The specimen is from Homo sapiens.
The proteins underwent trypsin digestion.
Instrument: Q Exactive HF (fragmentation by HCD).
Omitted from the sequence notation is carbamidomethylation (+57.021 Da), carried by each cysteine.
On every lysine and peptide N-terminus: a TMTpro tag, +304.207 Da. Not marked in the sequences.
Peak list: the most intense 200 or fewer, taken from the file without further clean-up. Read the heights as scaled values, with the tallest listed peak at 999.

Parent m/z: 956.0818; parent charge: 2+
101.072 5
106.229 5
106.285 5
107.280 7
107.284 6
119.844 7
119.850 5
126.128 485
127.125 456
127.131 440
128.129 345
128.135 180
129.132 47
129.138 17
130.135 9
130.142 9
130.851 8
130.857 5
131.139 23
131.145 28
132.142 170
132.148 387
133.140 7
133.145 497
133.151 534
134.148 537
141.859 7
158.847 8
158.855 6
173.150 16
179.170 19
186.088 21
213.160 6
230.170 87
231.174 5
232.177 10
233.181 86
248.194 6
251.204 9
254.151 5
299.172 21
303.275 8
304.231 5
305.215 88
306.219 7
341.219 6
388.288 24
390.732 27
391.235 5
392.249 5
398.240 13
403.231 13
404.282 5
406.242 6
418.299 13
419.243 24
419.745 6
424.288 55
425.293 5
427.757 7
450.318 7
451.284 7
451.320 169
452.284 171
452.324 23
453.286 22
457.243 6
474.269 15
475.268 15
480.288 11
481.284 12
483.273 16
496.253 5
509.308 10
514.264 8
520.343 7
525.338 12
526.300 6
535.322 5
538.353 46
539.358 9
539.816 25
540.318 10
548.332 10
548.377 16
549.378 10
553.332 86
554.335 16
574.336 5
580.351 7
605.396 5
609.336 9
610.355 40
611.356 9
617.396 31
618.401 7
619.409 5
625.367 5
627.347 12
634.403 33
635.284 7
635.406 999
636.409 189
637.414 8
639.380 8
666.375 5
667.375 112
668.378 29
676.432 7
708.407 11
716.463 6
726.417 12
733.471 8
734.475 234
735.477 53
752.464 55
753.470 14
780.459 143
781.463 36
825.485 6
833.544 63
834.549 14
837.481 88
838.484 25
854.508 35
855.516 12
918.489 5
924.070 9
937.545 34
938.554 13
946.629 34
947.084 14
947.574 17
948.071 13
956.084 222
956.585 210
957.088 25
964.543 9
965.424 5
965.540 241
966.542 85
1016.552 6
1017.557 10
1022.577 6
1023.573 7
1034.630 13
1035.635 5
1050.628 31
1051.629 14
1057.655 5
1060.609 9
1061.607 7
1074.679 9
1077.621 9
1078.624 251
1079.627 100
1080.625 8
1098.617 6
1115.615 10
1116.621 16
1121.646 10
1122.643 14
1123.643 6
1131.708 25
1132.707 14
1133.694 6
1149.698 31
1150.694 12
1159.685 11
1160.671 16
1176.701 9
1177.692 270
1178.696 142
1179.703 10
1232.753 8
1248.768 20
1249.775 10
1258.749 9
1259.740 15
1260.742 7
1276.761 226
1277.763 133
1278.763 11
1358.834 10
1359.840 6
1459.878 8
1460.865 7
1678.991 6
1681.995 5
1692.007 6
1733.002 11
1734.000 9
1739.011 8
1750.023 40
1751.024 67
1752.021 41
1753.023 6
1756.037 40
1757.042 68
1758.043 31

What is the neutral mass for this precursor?
Take the m/z, subtract 1.00728, multiply what remains by 2, and you get 1910.149 Da.

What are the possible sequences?
FTGGLGQLVVPSK - near certain, 99%

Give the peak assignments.
y(1) (451.320); y(2) (538.353); y(3) (635.406); y(4) (734.475); y(5) (833.544); y(6) (946.629); y(7) (1074.679); y(8) (1131.708); y(11) (1358.834); y(12) (1459.878); b(1) (452.284); b(2) (553.332); b(3) (610.355); b(4) (667.375); b(5) (780.459); b(6) (837.481); b(7) (965.540); b(8) (1078.624); b(9) (1177.692); b(10) (1276.761); y(2)-H2O (520.343); y(3)-H2O (617.396); y(4)-H2O (716.463); y(7)-NH3 (1057.655); b(2)-H2O (535.322); b(8)-H2O (1060.609); b(9)-H2O (1159.685); b(9)-NH3 (1160.671); b(10)-H2O (1258.749); b(10)-NH3 (1259.740); a(1) (424.288); a(2) (525.338); a(4) (639.380); a(5) (752.464); a(7) (937.545); a(8) (1050.628); a(9) (1149.698); a(10) (1248.768); parent-H2O²⁺ (947.084); parent²⁺ (956.084); internal GQ (186.088); internal LV (213.160); internal LGQ (299.172); internal QLV (341.219); internal GQLV (398.240); Q immonium (101.072); cleaved tag (305.215); tag reporter (126.128); tag reporter (127.125); tag reporter (127.131); tag reporter (128.129); tag reporter (128.135); tag reporter (129.132); tag reporter (129.138); tag reporter (130.135); tag reporter (130.142); tag reporter (131.139); tag reporter (131.145); tag reporter (132.142); tag reporter (132.148); tag reporter (133.140); tag reporter (133.145); tag reporter (133.151); tag reporter (134.148); cleaved tag isotope (306.219); a(1) isotope (425.293); y(1) isotope (452.324); b(1) isotope (453.286); y(2) isotope (539.358); b(2) isotope (554.335); b(3) isotope (611.356); y(3)-H2O isotope (618.401); y(3)-H2O 2nd isotope (619.409); y(3) isotope (636.409); y(3) 2nd isotope (637.414); b(4) isotope (668.378); y(4) isotope (735.477); a(5) isotope (753.470); b(5) isotope (781.463); y(5) isotope (834.549); b(6) isotope (838.484); a(7) isotope (938.554); parent²⁺ isotope (956.585); parent²⁺ 2nd isotope (957.088); b(7) isotope (966.542); a(8) isotope (1051.629); b(8)-H2O isotope (1061.607); b(8) isotope (1079.627); b(8) 2nd isotope (1080.625); y(8) isotope (1132.707); a(9) isotope (1150.694); b(9) isotope (1178.696); b(9) 2nd isotope (1179.703); a(10) isotope (1249.775); b(10)-NH3 isotope (1260.742); b(10) isotope (1277.763); b(10) 2nd isotope (1278.763); y(11) isotope (1359.840)

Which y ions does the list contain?
y1, y2, y3, y4, y5, y6, y7, y8, y11 and y12.